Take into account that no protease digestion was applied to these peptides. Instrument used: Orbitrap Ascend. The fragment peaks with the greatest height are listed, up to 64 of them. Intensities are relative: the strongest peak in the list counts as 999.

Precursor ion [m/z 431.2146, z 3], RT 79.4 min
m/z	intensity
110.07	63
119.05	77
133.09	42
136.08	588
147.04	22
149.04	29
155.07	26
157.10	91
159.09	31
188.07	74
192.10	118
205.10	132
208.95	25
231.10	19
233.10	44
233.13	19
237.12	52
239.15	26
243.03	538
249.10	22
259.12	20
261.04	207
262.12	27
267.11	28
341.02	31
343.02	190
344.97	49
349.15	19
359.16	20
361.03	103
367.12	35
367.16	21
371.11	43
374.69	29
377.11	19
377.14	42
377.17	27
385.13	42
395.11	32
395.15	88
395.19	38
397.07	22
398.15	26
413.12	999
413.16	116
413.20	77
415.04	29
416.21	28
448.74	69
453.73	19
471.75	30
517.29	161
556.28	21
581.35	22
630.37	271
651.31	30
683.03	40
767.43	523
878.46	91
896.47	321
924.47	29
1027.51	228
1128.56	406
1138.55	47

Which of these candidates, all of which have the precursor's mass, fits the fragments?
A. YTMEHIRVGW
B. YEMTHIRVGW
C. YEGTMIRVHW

Option A.

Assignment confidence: 0.99
Matched peaks: 262.12 [y2]; 517.29 [y4]; 630.37 [y5]; 767.43 [y6]; 896.47 [y7]; 448.74 [y7(2+)]; 1027.51 [y8]; 1128.56 [y9]; 878.46 [y7-H2O]; 237.12 [a2]; 157.10 [int VG]; 205.10 [int TM-CO]; 233.10 [int TM]; 249.10 [int EH-H2O]; 267.11 [int EH]; 398.15 [int MEH]; 110.07 [imm H]; 136.08 [imm Y]; 159.09 [imm W]